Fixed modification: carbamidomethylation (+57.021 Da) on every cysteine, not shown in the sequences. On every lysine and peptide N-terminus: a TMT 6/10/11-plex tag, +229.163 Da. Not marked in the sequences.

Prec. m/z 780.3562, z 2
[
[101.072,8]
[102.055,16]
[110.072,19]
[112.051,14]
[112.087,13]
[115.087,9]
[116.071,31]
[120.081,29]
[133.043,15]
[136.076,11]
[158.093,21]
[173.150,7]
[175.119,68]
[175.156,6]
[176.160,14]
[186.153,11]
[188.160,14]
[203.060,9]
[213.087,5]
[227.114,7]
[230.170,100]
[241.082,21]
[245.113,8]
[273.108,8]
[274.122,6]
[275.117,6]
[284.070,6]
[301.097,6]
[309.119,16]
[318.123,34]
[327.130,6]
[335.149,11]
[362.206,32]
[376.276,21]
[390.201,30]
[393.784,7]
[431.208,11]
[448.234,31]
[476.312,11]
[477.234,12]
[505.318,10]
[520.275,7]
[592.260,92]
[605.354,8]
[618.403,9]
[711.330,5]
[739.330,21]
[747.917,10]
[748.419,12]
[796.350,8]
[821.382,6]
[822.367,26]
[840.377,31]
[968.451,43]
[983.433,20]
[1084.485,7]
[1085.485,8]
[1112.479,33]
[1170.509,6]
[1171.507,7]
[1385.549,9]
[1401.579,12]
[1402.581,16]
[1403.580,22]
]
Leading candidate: CSDFTE[Methyl]EICR
Match confidence: good, 85%
Other contenders: CSDFTEE[Methyl]ICR (speculative, 5%)
These differ only in where the modification sits.
Modifications: methylation on E6 | Monoisotopic mass: 1558.6959 Da | Matched intensity: 66% | Protein match: Isocitrate dehydrogenase [NAD] subunit alpha, mitochondrial (Idh3a, Q9D6R2) | Neutral mass: 1558.698 Da | Order not shown by the fragments: none
Fragment assignments for the first candidate: 175.119 [y1 +R] | 335.149 [y2 +C] | 448.234 [y3 +I] | 821.382 [y6 +TE[Methyl]E] | 968.451 [y7 +F] | 1170.509 [y9 +SD] | 390.201 [b1 +C] | 477.234 [b2 +S] | 592.260 [b3 +D] | 739.330 [b4 +F] | 840.377 [b5 +T] | 983.433 [b6 +E[Methyl]] | 1112.479 [b7 +E] | 158.093 [y1-17] | 318.123 [y2-17] | 431.208 [y3-17] | 822.367 [b5-18] | 362.206 [a1] | 711.330 [a4] | 1084.485 [a7] | 245.113 [internal-TE[Methyl]] | 273.108 [internal-E[Methyl]E] | 274.122 [internal-IC] | 102.055 [immonium E] | 112.087 [immonium R-17] | 120.081 [immonium F] | 133.043 [immonium C(cam)] | 230.170 [tag ion] | 1085.485 [a7 isotope] | 1171.507 [y9 isotope]

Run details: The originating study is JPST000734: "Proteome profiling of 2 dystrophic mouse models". Sample organism: Mus musculus. The protease used was trypsin. Mass spectrometer Q Exactive, fragmentation HCD.